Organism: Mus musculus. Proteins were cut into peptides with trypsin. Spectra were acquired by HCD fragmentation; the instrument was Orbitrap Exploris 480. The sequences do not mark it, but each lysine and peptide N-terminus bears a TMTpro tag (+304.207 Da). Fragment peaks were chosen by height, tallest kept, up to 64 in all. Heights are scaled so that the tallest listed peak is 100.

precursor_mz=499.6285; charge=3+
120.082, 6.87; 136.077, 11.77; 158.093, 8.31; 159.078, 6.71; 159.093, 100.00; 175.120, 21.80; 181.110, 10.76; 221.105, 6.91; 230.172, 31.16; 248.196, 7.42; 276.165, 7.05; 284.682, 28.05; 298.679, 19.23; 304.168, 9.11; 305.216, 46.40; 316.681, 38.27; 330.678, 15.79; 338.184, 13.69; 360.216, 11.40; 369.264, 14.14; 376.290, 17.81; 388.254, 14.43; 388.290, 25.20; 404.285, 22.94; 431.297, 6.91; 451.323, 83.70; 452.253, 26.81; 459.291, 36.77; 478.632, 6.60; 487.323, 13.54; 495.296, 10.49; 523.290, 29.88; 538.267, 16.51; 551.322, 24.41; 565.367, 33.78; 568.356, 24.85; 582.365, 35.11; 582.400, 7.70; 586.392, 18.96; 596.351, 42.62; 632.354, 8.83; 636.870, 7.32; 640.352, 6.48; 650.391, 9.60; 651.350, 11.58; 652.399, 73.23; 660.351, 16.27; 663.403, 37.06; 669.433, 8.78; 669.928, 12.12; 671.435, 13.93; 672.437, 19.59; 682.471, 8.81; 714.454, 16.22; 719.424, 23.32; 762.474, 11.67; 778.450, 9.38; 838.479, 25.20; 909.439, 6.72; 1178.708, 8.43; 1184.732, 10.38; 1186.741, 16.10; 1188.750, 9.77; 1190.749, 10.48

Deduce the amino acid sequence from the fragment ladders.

Neutral mass 1495.864 Da (precursor m/z 499.6285, 3+).

The y ions, taken from the C-terminus, build up from water plus a proton (19.018):
y1 451.323: +432.305 = K(+304.21)
y2 582.365: +131.042 = M
y3 719.424: +137.059 = H
Last y ion to MH+: 777.45 = unidentified residues

b ladder as read from the N-terminus, with a proton (1.007) as the base:
b1 404.285: +403.278 = V with the terminal +304.21
b2 551.322: +147.037 = M(+15.99)
b3 650.391: +99.069 = V
b4 778.450: +128.059 = Q
Final b -> MH+ less water: 700.41 = unidentified residues

Calculated mass 1495.850 Da; matched peptide VM[+15.9949]VQHMK.

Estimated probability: 0.99
Interpreted peaks:
305.216: tag ion
360.216: y3++
376.290: a1
404.285: b1
451.323: y1
487.323: b2-CH4SO
551.322: b2
582.365: y2
586.392: b3-CH4SO
650.391: b3
714.454: b4-CH4SO
719.424: y3
778.450: b4